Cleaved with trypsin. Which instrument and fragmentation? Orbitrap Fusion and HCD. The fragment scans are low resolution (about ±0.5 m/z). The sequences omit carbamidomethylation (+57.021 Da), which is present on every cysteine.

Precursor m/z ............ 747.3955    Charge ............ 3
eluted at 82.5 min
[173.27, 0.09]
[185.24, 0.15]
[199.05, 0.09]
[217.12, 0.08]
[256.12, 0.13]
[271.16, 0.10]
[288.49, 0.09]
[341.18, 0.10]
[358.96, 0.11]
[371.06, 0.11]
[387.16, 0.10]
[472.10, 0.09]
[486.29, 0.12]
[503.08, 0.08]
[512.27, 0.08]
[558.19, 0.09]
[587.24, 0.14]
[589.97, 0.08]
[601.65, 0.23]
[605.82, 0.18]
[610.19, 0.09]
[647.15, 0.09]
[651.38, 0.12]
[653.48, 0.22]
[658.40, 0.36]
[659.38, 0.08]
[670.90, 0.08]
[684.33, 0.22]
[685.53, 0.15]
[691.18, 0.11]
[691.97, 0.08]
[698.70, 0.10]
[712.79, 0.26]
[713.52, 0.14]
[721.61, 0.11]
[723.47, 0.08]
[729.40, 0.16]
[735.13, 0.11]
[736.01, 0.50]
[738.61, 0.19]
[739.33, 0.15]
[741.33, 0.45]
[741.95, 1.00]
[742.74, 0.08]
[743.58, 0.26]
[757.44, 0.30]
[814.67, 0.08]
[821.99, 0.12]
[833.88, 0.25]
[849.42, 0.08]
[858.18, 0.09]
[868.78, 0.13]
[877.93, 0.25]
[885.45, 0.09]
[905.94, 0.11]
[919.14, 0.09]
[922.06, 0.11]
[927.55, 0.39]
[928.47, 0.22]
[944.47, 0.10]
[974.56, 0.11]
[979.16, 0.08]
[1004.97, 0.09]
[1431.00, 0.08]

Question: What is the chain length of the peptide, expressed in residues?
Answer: Its length is 20 residues.

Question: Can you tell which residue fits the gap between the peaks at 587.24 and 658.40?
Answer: For a gap of 71.16, the match is alanine (A), with residue mass 71.04.

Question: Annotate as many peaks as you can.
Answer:
472.10: y4
587.24: y5 +D
658.40: y6 +A
757.44: y7 +V
743.58: y13^2+
877.93: y15^2+ +LR
927.55: y16^2+ +V
217.12: b2 +DT
387.16: b4 +GI
486.29: b5 +V
271.16: y2-NH3
199.05: b2-H2O
256.12: b3-H2O
741.33: precursor-H2O^3+
659.38: y6 M+1

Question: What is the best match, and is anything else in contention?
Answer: DTGIVLRPEDCNLVADAIIR
Estimated confidence: confident